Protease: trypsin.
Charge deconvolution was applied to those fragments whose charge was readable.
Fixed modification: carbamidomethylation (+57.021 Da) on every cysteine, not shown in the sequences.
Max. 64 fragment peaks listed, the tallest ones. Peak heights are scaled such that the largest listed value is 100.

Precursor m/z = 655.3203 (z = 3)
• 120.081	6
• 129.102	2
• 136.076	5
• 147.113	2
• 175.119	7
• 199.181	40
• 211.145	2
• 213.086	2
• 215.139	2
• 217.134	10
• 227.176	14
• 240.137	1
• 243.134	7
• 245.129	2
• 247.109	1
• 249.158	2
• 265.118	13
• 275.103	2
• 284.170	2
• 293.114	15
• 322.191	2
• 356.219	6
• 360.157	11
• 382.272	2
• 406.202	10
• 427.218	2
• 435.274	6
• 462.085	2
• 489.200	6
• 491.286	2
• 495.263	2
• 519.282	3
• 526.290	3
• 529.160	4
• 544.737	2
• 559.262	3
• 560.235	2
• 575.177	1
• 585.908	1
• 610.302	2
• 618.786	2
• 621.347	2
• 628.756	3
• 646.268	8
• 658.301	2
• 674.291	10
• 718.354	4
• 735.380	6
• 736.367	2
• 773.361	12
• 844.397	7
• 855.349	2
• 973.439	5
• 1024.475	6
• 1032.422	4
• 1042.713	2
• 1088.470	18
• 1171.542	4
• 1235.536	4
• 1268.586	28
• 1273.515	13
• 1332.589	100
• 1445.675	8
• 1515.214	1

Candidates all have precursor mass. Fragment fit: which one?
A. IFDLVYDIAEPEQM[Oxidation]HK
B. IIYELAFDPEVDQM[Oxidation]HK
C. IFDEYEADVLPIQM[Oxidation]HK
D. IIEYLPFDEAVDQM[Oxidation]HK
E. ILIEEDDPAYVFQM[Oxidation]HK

The answer is D, IIEYLPFDEAVDQM[Oxidation]HK. Matched fragment ions of the b and y series: 3 for A, 9 for B, 4 for C, 15 for D and 4 for E.

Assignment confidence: very strong
Annotation: 120.081 Imm-F, 129.102 y1-H2O, 136.076 Imm-Y, 147.113 y1, 199.181 a2, 211.145 internal LP, 215.139 internal IE-CO, 217.134 internal PF-CO, 227.176 b2, 243.134 internal IE, 245.129 internal PF, 265.118 internal EY-CO, 275.103 internal EY-H2O, 284.170 y2, 293.114 internal EY, 356.219 b3, 360.157 internal PFD, 489.200 internal PFDE, 491.286 a4, 519.282 b4, 544.737 y9^2, 559.262 y4, 560.235 internal PFDEA, 674.291 y5, 773.361 y6, 844.397 y7, 973.439 y8, 1024.475 y9-CH4SO, 1088.470 y9, 1171.542 y10-CH4SO, 1235.536 y10, 1268.586 y11-CH4SO, 1332.589 y11, 1445.675 y12